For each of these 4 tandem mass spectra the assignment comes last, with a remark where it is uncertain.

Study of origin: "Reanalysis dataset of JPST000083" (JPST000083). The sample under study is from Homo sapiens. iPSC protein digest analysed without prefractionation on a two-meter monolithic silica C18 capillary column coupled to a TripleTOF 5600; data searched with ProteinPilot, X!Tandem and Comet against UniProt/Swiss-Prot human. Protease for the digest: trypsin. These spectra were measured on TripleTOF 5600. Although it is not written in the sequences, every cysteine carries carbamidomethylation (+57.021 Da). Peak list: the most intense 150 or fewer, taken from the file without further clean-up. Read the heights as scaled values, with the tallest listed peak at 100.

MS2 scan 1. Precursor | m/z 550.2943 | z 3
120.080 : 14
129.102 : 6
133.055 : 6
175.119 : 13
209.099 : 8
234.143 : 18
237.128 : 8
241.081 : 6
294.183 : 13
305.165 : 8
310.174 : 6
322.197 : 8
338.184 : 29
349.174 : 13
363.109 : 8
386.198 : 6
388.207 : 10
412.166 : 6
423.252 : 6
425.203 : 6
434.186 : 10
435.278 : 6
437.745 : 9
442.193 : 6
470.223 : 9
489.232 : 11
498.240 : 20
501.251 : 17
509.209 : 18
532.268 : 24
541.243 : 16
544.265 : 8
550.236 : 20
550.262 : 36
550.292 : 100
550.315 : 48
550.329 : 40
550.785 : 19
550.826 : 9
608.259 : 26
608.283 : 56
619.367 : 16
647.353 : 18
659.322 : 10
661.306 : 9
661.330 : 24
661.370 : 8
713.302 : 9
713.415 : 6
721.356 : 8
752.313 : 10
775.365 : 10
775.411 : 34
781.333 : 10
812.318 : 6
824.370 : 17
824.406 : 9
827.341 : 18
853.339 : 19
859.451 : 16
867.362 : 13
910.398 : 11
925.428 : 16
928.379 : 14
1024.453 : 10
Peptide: none found
Precursor neutral mass: 1647.861 Da

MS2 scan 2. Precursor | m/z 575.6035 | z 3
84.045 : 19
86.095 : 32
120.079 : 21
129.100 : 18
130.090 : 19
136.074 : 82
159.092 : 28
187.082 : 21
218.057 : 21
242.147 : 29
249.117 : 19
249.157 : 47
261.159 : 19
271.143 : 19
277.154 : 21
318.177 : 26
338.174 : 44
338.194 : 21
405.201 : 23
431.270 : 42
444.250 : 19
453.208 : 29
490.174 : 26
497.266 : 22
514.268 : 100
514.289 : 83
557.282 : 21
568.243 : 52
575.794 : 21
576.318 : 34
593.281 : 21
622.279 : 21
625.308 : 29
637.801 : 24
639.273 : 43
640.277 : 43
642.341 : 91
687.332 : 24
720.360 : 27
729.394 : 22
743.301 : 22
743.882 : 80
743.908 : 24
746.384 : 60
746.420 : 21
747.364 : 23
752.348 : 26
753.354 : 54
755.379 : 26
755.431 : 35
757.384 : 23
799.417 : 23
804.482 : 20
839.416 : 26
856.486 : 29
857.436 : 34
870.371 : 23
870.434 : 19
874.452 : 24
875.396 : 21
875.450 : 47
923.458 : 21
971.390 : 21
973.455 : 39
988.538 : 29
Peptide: GCTALHYAVLADDYR
Estimated confidence: 0.90
Share of listed intensity explained: 19% | Precursor neutral mass: 1723.789 Da
Peak labels: immonium Y 136.07, y4 568.24, b6 640.28, y5 639.27, b9 973.46, immonium L/I 86.10, y3 453.21, y6 752.35, b6-H2O 622.28, b2 218.06

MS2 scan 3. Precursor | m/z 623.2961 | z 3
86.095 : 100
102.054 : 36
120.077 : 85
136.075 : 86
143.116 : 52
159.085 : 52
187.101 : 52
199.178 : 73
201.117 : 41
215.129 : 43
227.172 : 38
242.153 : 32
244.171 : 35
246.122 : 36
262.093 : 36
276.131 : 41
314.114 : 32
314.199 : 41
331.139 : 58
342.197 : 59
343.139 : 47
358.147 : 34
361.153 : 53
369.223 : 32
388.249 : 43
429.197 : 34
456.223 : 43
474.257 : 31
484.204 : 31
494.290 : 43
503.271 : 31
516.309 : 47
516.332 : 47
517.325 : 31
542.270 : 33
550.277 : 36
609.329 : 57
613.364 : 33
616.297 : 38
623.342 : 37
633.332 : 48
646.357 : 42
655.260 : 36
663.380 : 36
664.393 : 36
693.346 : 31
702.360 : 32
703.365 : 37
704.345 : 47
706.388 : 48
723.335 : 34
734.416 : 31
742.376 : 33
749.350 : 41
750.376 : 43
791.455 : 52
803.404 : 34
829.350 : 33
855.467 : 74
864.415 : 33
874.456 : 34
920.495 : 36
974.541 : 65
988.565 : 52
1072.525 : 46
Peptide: no confident match
Precursor neutral mass: 1866.866 Da

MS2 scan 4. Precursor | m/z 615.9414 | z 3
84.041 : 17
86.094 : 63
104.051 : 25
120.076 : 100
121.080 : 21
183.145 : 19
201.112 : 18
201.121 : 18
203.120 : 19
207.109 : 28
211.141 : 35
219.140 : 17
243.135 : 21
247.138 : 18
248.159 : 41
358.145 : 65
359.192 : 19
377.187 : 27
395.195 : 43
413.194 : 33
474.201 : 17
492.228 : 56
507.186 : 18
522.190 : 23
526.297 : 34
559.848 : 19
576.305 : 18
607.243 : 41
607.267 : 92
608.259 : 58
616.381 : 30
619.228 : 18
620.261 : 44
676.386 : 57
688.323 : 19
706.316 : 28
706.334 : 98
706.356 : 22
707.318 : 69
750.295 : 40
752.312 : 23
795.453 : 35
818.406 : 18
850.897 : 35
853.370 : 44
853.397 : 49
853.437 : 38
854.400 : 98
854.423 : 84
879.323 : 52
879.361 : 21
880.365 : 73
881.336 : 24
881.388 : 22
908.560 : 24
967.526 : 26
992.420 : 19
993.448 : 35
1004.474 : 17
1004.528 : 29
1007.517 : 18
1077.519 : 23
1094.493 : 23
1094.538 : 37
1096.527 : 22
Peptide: none found
Precursor neutral mass: 1844.802 Da